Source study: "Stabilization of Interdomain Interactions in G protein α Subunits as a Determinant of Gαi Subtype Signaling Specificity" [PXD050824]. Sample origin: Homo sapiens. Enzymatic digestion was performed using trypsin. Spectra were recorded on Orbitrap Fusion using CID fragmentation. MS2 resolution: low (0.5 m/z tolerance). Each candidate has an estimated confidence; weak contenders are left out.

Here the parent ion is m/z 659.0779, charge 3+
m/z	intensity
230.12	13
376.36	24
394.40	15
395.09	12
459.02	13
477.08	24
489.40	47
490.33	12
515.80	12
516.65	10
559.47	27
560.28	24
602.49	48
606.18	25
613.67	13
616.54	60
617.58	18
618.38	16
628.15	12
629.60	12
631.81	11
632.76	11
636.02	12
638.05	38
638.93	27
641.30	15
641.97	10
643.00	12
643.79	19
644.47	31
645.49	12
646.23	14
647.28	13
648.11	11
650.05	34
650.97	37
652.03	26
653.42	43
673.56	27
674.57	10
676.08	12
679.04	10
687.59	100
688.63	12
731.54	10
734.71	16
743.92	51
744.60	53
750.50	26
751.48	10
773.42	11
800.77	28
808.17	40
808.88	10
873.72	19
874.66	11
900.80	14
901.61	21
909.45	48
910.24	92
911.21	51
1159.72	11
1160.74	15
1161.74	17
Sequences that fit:
* [+229.1629]-SIK[+229.1629]ENSNAAIIK[+229.1629] (99%)
Modified residues: a TMT 6/10/11-plex tag on the N-terminus, a TMT 6/10/11-plex tag on K3 and a TMT 6/10/11-plex tag on K12 | Monoisotopic mass: 1974.2082 Da | Precursor error: +1.9 ppm | Explained intensity: 38% | Backbone bonds with an ion: 9 of 11 | From protein: General transcription factor IIH subunit 1 (GTF2H1, P32780) | Location: 294-305 | Precursor neutral mass: 1974.212 Da | Order not shown by the fragments: S1-I2, N5-S6
Peaks accounted for:
230.12	13	?
376.36	24	y1
394.40	15	b3++
395.09	12	?
459.02	13	b4++
477.08	24	?
489.40	47	y2
490.33	12	y2 isotope
515.80	12	?
516.65	10	?
559.47	27	b6++
560.28	24	?
602.49	48	y3
606.18	25	?
613.67	13	?
616.54	60	b7++
617.58	18	?
618.38	16	?
628.15	12	?
629.60	12	?
631.81	11	?
632.76	11	?
636.02	12	?
638.05	38	?
638.93	27	?
641.30	15	?
641.97	10	?
643.00	12	b8-H2O++
643.79	19	?
644.47	31	?
645.49	12	?
646.23	14	?
647.28	13	?
648.11	11	?
650.05	34	?
650.97	37	?
652.03	26	?
653.42	43	precursor-H2O+++
673.56	27	y4
674.57	10	y4 isotope
676.08	12	?
679.04	10	?
687.59	100	b9++
688.63	12	?
731.54	10	?
734.71	16	?
743.92	51	b10++
744.60	53	y5
750.50	26	?
751.48	10	?
773.42	11	y10++
800.77	28	b11++
808.17	40	?
808.88	10	?
873.72	19	?
874.66	11	?
900.80	14	?
901.61	21	?
909.45	48	?
910.24	92	?
911.21	51	?
1159.72	11	?
1160.74	15	?
1161.74	17	?